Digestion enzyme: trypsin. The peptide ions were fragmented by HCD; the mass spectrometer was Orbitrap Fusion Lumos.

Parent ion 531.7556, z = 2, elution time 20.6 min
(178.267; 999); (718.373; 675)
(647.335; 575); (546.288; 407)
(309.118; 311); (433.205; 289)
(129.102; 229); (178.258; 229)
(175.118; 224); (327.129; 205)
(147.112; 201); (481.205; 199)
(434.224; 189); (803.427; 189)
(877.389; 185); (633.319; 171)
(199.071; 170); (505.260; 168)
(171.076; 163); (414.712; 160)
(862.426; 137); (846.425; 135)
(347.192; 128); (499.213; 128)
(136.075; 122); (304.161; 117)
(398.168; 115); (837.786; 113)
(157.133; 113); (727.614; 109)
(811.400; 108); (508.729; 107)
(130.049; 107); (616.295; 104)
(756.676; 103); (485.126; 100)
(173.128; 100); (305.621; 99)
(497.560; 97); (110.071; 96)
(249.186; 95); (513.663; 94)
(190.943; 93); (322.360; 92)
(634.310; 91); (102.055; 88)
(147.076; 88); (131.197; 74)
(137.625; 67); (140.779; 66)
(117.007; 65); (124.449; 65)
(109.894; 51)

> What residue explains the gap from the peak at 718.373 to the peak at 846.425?
The step is 128.052; glutamine (Q) has residue mass 128.059 and matches it.

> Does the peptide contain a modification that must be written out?
The answer is no.

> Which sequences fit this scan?
ESQATLEER
Estimated confidence: almost certain

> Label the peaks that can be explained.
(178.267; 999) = ?; (718.373; 675) = y6
(647.335; 575) = y5; (546.288; 407) = y4
(309.118; 311) = ?; (433.205; 289) = y3
(129.102; 229) = ?; (178.258; 229) = ?
(175.118; 224) = y1; (327.129; 205) = b3-18
(147.112; 201) = ?; (481.205; 199) = ?
(434.224; 189) = ?; (803.427; 189) = ?
(877.389; 185) = ?; (633.319; 171) = ?
(199.071; 170) = b2-18; (505.260; 168) = ?
(171.076; 163) = ?; (414.712; 160) = y7-18^2
(862.426; 137) = ?; (846.425; 135) = y7
(347.192; 128) = ?; (499.213; 128) = b5-18
(136.075; 122) = ?; (304.161; 117) = y2
(398.168; 115) = b4-18; (837.786; 113) = ?
(157.133; 113) = ?; (727.614; 109) = ?
(811.400; 108) = ?; (508.729; 107) = ?
(130.049; 107) = ?; (616.295; 104) = ?
(756.676; 103) = ?; (485.126; 100) = ?
(173.128; 100) = ?; (305.621; 99) = ?
(497.560; 97) = ?; (110.071; 96) = ?
(249.186; 95) = ?; (513.663; 94) = ?
(190.943; 93) = ?; (322.360; 92) = ?
(634.310; 91) = ?; (102.055; 88) = a1
(147.076; 88) = ?; (131.197; 74) = ?
(137.625; 67) = ?; (140.779; 66) = ?
(117.007; 65) = ?; (124.449; 65) = ?
(109.894; 51) = ?

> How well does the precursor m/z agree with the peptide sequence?
Calculated m/z 531.7567 implies an error of -2.1 ppm.

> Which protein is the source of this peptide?
Protein O-GlcNAcase (OGA, A0A096P6C8, Papio anubis), residues 196 to 204.

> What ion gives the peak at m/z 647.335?
m/z 647.335 corresponds to y5, i.e. the last 5 residues (TLEER), charge 1+.

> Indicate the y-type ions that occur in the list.
y1, y2, y3, y4, y5, y6 and y7.